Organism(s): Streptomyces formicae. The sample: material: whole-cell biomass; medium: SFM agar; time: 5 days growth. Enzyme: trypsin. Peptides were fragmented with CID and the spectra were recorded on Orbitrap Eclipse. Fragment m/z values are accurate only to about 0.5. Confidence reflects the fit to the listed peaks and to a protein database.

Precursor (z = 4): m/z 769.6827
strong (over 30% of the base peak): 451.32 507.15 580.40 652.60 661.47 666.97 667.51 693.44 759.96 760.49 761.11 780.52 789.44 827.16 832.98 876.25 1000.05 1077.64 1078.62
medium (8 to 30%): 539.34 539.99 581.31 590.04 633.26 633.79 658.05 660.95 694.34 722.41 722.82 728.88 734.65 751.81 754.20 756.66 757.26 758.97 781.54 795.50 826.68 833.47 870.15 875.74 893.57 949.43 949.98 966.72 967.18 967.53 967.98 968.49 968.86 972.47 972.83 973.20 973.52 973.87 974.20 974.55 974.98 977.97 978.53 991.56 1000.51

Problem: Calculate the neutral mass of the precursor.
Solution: 3074.702 Da = 4 × (m/z − 1.00728).

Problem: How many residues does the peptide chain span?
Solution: It has 20 residues.

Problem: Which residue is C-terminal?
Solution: Lysine [K].

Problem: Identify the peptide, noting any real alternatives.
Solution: [TMTpro]-RPGNQNK[TMTpro]DGNAHTPSLSLEK[TMTpro]
Confidence: 99%

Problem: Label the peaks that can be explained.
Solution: 451.32 y(1), 539.34 y(7)^2, 580.40 y(2), 581.31 y(2)+i, 590.04 y(8)^2, 693.44 y(3), 694.34 y(3)+i, 759.96 b(8)^2, 780.52 y(4), 781.54 y(4)+i, 832.98 b(18)^3, 893.57 y(5), 949.98 b(12)^2, 1000.05 b(13)^2, 1077.64 y(7), 1078.62 y(7)+i

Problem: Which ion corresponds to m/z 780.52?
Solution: The ion y(4) accounts for m/z 780.52: the last 4 residues (SLEK), charge 1+.

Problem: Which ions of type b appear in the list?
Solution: b8, b12, b13 and b18.

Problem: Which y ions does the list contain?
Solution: y1, y2, y3, y4, y5, y7 and y8.

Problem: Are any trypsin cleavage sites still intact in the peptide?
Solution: No cut occurred after K7, so the count is 1.